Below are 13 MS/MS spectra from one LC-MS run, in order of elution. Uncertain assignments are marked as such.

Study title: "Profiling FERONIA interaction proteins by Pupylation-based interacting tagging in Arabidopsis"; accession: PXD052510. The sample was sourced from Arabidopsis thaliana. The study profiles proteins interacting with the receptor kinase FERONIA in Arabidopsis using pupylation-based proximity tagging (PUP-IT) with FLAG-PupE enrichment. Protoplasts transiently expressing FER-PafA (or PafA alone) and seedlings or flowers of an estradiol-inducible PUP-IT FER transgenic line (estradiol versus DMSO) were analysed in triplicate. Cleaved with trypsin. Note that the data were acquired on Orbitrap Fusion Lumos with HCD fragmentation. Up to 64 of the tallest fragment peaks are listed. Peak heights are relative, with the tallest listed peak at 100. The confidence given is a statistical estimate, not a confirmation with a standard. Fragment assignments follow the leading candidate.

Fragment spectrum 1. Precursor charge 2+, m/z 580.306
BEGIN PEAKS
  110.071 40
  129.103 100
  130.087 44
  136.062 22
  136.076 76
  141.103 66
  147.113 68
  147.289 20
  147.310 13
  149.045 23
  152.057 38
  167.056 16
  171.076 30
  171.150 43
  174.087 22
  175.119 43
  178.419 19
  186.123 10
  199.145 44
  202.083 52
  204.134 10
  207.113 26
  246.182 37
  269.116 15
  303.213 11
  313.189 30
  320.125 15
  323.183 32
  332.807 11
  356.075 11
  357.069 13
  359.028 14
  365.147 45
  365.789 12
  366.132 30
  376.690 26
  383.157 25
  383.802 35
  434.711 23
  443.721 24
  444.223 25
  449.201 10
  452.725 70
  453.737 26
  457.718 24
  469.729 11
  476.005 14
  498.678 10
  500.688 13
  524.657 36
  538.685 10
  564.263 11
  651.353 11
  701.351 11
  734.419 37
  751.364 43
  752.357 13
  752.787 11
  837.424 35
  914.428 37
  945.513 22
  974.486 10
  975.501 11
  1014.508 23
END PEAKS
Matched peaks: immonium H = 110.071, y1-H2O = 129.103, y1-NH3 = 130.087, immonium Y = 136.076, y1 = 147.113, y2 = 246.182, b2 = 323.183, b6-NH3²⁺ = 449.201, b6²⁺ = 457.718, y5 = 651.353, b5 = 751.364, y6 = 837.424, b6 = 914.428, y7 = 974.486
Matches:
#1 K[Carbamidomethyl]HWQNYVK	more likely than not, 70%
#2 [Carbamidomethyl]-KHWQNYVK	less likely, 10%
#3 KH[Carbamidomethyl]WQNYVK	less likely, 5%

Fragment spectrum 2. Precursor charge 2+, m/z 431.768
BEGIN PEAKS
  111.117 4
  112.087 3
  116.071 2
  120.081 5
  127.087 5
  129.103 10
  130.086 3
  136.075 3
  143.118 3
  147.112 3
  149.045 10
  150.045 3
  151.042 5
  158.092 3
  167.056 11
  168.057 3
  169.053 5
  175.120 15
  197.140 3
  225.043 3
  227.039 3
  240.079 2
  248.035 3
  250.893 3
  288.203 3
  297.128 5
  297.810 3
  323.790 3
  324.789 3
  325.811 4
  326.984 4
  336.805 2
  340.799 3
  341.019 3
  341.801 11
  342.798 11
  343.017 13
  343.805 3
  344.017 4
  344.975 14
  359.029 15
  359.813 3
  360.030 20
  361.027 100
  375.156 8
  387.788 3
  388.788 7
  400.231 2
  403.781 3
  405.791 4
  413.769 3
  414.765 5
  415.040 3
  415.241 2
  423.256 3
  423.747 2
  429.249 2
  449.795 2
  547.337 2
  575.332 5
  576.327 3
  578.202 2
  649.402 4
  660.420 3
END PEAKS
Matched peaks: -
Matches: no reliable match

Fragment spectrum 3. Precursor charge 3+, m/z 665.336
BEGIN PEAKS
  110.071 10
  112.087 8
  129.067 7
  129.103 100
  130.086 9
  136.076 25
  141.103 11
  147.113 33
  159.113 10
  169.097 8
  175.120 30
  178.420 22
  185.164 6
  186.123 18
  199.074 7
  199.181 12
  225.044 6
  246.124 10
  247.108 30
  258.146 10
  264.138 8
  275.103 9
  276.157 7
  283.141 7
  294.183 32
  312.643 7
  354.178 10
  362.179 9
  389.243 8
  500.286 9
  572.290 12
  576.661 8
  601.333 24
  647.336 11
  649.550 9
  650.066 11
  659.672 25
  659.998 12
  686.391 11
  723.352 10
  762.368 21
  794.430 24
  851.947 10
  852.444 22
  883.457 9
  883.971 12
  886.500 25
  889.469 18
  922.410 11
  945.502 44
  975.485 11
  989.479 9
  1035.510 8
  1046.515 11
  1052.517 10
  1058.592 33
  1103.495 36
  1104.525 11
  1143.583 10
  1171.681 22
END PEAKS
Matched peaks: y1-H2O = 129.103, y1-NH3 = 130.086, immonium Y = 136.076, y1 = 147.113, y3-H2O²⁺ = 186.123, y2-H2O = 258.146, a2 = 264.138, b2-NH3 = 275.103, y2 = 276.157, y3 = 389.243, y4-NH3 = 500.286, parent-NH3³⁺ = 659.672, y12²⁺ = 686.391, y14²⁺ = 794.430, y15²⁺ = 851.947, y8 = 886.500
Matches:
#1 QYDSED[Carbamidomethyl]GKKGIQAQLEK	less likely, 20%
#2 QYDSEDGKK[Carbamidomethyl]GIQAQLEK	less likely, 10%
#3 QYDSEDGK[Carbamidomethyl]KGIQAQLEK	less likely, 10%

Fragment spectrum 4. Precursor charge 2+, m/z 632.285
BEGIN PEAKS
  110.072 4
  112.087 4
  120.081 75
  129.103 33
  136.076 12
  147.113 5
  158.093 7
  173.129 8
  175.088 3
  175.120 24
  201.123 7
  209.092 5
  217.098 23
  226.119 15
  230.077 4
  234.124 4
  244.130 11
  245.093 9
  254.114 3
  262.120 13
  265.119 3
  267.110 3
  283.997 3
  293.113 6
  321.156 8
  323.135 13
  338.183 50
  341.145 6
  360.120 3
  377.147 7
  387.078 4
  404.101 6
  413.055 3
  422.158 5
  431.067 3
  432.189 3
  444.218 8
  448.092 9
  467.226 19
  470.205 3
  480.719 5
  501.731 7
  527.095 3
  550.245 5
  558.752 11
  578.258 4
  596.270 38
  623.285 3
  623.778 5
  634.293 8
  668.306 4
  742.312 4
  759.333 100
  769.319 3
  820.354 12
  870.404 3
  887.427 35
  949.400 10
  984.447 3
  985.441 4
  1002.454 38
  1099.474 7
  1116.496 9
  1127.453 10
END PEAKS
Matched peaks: immonium R-NH3 = 112.087, immonium F = 120.081, immonium Y = 136.076, y1-NH3 = 158.093, y1 = 175.120, ND internal = 230.077, a2 = 234.124, DK internal = 244.130, b2-NH3 = 245.093, b2 = 262.120, YE-CO internal = 265.119, YE internal = 293.113, y2-NH3 = 321.156, y2 = 338.183, b3-NH3 = 360.120, b3 = 377.147, YEE internal = 422.158, y6²⁺ = 444.218, y3 = 467.226, y7²⁺ = 501.731, y8-NH3²⁺ = 550.245, y8²⁺ = 558.752, y4-H2O = 578.258, y4 = 596.270, parent-H2O²⁺ = 623.285, parent-NH3²⁺ = 623.778, b5 = 668.306, y5-NH3 = 742.312, y5 = 759.333, y6-NH3 = 870.404, y6 = 887.427, y7-H2O = 984.447, y7 = 1002.454, y8-NH3 = 1099.474, y8 = 1116.496
Matches:
#1 FNDKYEEYR	almost certain, 99%
Order not fixed by the main ion series: none

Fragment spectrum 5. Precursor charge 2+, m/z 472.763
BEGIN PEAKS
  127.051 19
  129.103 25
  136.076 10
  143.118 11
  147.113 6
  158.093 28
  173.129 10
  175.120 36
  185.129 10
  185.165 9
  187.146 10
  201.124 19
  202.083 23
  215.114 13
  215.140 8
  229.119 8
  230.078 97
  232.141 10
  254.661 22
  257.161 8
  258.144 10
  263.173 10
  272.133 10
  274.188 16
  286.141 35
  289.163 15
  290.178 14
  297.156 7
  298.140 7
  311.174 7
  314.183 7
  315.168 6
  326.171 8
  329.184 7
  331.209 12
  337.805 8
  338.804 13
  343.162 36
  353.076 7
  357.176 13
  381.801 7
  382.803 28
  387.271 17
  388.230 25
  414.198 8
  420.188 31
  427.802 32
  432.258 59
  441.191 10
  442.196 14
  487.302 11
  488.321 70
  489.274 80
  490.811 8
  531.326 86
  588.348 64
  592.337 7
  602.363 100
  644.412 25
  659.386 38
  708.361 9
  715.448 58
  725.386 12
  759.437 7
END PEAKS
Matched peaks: y1-NH3 = 158.093, VT-CO internal = 173.129, y1 = 175.120, LA internal = 185.129, VT internal = 201.124, a2 = 202.083, y2-NH3 = 215.114, DL internal = 229.119, b2 = 230.078, y2 = 232.141, y5-H2O²⁺ = 257.161, TVG internal = 258.144, y3-NH3 = 314.183, a3 = 315.168, y3 = 331.209, b3 = 343.162, b4 = 414.198, y4 = 432.258, y5 = 531.326, y6 = 602.363, y7 = 715.448
Matches:
#1 [Carbamidomethyl]-GDLAVTVGR	more likely than not, 70%
#2 GD[Carbamidomethyl]LAVTVGR	less likely, 5%

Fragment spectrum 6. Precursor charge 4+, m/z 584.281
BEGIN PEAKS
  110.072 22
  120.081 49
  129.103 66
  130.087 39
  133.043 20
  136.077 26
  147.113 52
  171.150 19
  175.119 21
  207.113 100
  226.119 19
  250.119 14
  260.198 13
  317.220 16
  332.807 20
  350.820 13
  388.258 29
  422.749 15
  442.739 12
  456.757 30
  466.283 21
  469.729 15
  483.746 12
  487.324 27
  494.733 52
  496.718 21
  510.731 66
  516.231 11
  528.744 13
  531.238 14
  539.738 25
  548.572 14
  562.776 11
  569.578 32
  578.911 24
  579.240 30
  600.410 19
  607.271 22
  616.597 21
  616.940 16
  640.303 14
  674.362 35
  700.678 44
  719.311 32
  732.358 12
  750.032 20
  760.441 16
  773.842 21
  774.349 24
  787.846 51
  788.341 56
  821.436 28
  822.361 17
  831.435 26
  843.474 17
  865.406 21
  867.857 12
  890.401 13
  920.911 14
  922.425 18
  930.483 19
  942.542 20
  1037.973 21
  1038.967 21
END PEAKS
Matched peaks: immonium H = 110.072, immonium F = 120.081, y1-H2O = 129.103, y1-NH3 = 130.087, immonium C(cam) = 133.043, immonium Y = 136.077, y1 = 147.113, y2 = 260.198, y3 = 317.220, y4 = 388.258, y5 = 487.324, b14³⁺ = 578.911, y6 = 600.410, b15³⁺ = 616.597, b12²⁺ = 719.311, y7 = 760.441, b13²⁺ = 787.846, b13²⁺ 13C = 788.341, y14²⁺ = 821.436, b14²⁺ = 867.857, b18²⁺ = 1037.973
Matches:
#1 [Carbamidomethyl]-SFDDGNRDRPYGHC[Carbamidomethyl]LVAGLK	less likely, 35%
#2 SFDD[Carbamidomethyl]GNRDRPYGHC[Carbamidomethyl]LVAGLK	less likely, 15%
#3 SFD[Carbamidomethyl]DGNRDRPYGHC[Carbamidomethyl]LVAGLK	less likely, 15%
#4 SFDDGNRD[Carbamidomethyl]RPYGHC[Carbamidomethyl]LVAGLK	less likely, 5%

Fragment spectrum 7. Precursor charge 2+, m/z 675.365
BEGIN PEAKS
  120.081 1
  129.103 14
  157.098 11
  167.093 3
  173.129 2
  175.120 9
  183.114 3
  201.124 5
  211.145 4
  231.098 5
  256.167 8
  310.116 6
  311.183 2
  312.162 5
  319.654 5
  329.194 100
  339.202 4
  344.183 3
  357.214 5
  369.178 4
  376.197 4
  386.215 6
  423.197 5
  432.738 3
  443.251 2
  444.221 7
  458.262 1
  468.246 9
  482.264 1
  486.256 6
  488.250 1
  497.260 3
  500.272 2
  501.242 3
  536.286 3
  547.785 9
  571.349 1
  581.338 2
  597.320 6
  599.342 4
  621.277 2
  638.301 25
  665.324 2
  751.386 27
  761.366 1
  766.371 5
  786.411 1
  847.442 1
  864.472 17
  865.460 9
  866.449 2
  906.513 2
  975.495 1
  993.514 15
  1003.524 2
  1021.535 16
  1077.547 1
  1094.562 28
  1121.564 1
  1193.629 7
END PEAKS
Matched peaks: a2 = 129.103, b2 = 157.098, VT-CO internal = 173.129, y1 = 175.120, VT-H2O internal = 183.114, VT internal = 201.124, TE internal = 231.098, b3 = 256.167, H[Carbamidomethyl]D internal = 310.116, y3-H2O = 311.183, y3 = 329.194, b4-H2O = 339.202, TEI internal = 344.183, b4 = 357.214, y6²⁺ = 376.197, IH[Carbamidomethyl]D internal = 423.197, y7²⁺ = 432.738, VTEI internal = 443.251, y4 = 444.221, a5 = 458.262, b5-H2O = 468.246, b5 = 486.256, y8²⁺ = 497.260, IIH[Carbamidomethyl]D internal = 536.286, y9²⁺ = 547.785, a6 = 571.349, y10²⁺ = 597.320, b6 = 599.342, y5-NH3 = 621.277, y5 = 638.301, y6 = 751.386, y7-NH3 = 847.442, y7 = 864.472, b8 = 906.513, y8-H2O = 975.495, y8 = 993.514, b9-H2O = 1003.524, b9 = 1021.535, y9 = 1094.562, y10 = 1193.629
Matches:
#1 GVVTEIIH[Carbamidomethyl]DPGR	more likely than not, 70%
#2 GVVTEIIHD[Carbamidomethyl]PGR	less likely, 5%

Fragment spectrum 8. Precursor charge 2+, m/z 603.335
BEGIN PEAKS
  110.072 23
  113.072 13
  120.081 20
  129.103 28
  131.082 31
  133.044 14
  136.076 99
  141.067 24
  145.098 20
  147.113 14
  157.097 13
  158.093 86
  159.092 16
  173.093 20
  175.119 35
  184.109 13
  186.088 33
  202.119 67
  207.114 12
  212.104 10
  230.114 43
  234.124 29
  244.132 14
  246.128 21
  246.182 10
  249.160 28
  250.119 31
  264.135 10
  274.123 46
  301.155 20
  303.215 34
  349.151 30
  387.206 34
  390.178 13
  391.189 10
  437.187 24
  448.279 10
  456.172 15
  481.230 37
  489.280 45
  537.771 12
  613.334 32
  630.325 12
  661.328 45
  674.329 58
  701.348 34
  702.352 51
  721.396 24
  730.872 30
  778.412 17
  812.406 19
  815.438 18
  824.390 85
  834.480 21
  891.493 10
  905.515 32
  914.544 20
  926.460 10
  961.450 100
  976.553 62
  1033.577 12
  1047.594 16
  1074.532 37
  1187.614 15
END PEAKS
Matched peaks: y1-H2O = 129.103, a1 = 131.082, immonium C(cam) = 133.044, y1 = 147.113, a2 = 202.119, b2-H2O = 212.104, b2 = 230.114, y2 = 246.182, b3 = 301.155, y4 = 448.279, y6 = 721.396, y7 = 834.480, y8 = 905.515, y9 = 976.553, y10 = 1047.594
Matches:
#1 [Carbamidomethyl]-TAAALC[Carbamidomethyl]LTTVK	about even, 50%

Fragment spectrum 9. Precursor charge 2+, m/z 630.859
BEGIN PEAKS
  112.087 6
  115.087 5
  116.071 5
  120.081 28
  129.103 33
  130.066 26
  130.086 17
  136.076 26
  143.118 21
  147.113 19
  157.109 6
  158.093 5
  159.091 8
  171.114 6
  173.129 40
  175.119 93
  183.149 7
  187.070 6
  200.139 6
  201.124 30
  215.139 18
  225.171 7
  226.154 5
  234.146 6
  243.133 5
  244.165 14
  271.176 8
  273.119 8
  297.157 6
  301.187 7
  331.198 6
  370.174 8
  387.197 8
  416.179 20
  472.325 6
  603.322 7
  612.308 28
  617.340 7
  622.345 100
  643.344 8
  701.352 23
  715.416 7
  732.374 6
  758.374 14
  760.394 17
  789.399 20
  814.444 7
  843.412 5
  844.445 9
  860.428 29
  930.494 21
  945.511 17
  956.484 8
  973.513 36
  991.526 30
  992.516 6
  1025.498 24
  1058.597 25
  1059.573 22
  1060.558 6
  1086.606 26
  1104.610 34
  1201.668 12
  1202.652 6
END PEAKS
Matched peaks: immonium R-NH3 = 112.087, immonium F = 120.081, y1-H2O = 157.109, y1-NH3 = 158.093, y1 = 175.119, EG internal = 187.070, y2-NH3 = 271.176, y4 = 472.325, b5 = 603.322, parent-NH3²⁺ = 622.345, y6 = 715.416, b6 = 789.399, b7-NH3 = 843.412, y7 = 844.445, b7 = 860.428, b8-NH3 = 956.484, b8 = 973.513, y8 = 991.526, a9 = 1058.597, b9 = 1086.606, y9 = 1104.610
Matches:
#1 RIFEGE[Carbamidomethyl]ALLR	about even, 60%
#2 RIFE[Carbamidomethyl]GEALLR	less likely, 10%

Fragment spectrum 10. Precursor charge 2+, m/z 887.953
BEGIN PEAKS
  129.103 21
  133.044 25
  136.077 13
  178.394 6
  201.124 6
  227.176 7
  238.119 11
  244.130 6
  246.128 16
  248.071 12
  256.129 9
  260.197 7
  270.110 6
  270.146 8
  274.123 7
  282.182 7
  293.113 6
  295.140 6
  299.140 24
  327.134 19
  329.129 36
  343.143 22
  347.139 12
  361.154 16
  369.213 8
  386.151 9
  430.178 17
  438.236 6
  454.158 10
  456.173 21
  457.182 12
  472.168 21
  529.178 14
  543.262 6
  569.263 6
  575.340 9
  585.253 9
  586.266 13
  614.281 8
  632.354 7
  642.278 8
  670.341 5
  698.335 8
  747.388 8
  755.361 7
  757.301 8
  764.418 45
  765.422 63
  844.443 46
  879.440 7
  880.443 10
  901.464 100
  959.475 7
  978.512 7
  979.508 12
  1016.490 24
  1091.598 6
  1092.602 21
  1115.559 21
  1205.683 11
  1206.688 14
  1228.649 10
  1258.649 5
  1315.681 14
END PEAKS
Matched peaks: y1-H2O = 129.103, immonium C(cam) = 133.044, y2 = 260.197, PGD internal = 270.110, b3-H2O = 329.129, SC[Carbamidomethyl]L-H2O internal = 343.143, b3 = 347.139, SC[Carbamidomethyl]L internal = 361.154, PGDSD internal = 472.168, y5 = 575.340, PGDSDI internal = 585.253, y7 = 747.388, y8 = 844.443, parent-NH3²⁺ = 879.440, y9 = 1016.490, y10 = 1115.559, y11 = 1228.649, y12 = 1315.681
Matches:
#1 VSC[Carbamidomethyl]LSIVD[Carbamidomethyl]PGDSDIIK	less likely, 35%
#2 VSC[Carbamidomethyl]LSIVDPGD[Carbamidomethyl]SDIIK	less likely, 30%
#3 VSC[Carbamidomethyl]LSIVDPGDSD[Carbamidomethyl]IIK	less likely, 10%

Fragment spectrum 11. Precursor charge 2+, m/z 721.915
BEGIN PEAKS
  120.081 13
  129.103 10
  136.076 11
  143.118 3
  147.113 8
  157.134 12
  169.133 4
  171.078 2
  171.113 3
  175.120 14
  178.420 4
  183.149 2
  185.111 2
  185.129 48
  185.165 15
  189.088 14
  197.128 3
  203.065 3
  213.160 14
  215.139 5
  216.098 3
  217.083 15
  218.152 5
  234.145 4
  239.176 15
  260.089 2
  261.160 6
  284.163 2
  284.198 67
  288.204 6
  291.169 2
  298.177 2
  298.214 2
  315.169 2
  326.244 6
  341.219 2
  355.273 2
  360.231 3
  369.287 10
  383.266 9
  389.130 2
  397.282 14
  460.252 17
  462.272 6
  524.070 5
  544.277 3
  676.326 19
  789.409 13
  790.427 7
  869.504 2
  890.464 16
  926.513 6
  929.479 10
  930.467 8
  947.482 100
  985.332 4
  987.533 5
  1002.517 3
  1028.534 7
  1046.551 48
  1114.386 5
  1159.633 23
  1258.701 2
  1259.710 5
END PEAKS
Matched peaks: AV-CO internal = 143.118, a2 = 157.134, AV internal = 171.113, y1 = 175.120, b2 = 185.129, VL-CO internal = 185.165, TD-CO internal = 189.088, TI-H2O internal = 197.128, VL internal = 213.160, TI internal = 215.139, TD internal = 217.083, b3 = 284.198, y2 = 288.204, a4 = 369.287, AVLV internal = 383.266, TDD[Carbamidomethyl] internal = 389.130, b4 = 397.282, y3 = 460.252, y5 = 676.326, y6 = 789.409, y7 = 890.464, y8-H2O = 929.479, y8 = 947.482, y9-H2O = 1028.534, y9 = 1046.551, y10 = 1159.633, y11 = 1258.701
Matches:
#1 IAVLVGTITDD[Carbamidomethyl]LR	more likely than not, 75%

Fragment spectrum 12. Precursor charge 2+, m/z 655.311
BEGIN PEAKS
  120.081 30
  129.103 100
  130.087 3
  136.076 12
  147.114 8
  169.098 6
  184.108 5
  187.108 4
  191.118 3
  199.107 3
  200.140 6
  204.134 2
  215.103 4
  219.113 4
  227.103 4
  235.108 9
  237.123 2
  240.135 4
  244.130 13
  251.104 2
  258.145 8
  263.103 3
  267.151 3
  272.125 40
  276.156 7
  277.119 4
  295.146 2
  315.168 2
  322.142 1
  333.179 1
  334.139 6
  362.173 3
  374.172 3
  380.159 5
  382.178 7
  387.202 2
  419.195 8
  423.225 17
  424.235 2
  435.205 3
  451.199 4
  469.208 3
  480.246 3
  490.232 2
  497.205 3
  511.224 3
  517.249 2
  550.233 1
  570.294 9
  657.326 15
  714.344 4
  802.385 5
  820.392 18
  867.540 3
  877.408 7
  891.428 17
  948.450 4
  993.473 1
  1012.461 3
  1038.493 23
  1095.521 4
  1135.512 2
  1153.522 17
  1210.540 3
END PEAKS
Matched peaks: immonium F = 120.081, a1 = 129.103, y1-NH3 = 130.087, immonium Y = 136.076, y1 = 147.114, FA-CO internal = 191.118, FA internal = 219.113, AY internal = 235.108, a2 = 244.130, YS internal = 251.104, y2-H2O = 258.145, DF internal = 263.103, FF-CO internal = 267.151, b2 = 272.125, y2 = 276.156, FE internal = 277.119, FF internal = 295.146, AYS internal = 322.142, DFA internal = 334.139, FAY internal = 382.178, b3 = 419.195, y3 = 423.225, FAYS internal = 469.208, b4 = 490.232, DFAY internal = 497.205, SFFE internal = 511.224, y4 = 570.294, y5 = 657.326, y6-H2O = 802.385, y6 = 820.392, y7 = 891.428, y8 = 1038.493, y9-H2O = 1135.512, y9 = 1153.522
Matches:
#1 [Carbamidomethyl]-VDFAYSFFEK	more likely than not, 65%

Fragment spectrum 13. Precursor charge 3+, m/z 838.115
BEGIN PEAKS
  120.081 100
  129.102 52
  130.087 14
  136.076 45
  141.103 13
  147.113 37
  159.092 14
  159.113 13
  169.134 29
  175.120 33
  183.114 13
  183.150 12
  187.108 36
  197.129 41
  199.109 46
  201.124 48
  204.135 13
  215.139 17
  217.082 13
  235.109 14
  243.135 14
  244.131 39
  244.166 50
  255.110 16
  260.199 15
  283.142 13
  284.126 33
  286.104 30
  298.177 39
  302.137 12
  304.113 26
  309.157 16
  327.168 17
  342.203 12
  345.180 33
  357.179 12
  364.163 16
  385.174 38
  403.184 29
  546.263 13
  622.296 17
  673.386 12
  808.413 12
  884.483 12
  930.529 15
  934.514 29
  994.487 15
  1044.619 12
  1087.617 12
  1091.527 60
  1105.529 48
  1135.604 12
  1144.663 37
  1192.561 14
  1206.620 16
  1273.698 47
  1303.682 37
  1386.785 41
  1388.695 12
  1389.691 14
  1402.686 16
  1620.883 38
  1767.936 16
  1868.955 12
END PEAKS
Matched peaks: immonium F = 120.081, y1-H2O = 129.102, y1-NH3 = 130.087, y1 = 147.113, b3 = 244.131, y2 = 260.199, DSV-H2O internal = 284.126, TDS-H2O internal = 286.104, DSV internal = 302.137, TDS internal = 304.113, b4-H2O = 327.168, b4 = 345.180, VTDS internal = 403.184, y5 = 673.386, y14²⁺ = 884.483, y7 = 930.529, y9 = 1144.663, y10 = 1273.698, y11 = 1386.785, y13 = 1620.883, y14 = 1767.936
Matches:
#1 SGVTDSVVFSFLETLEKNE[Carbamidomethyl]LLK	more likely than not, 65%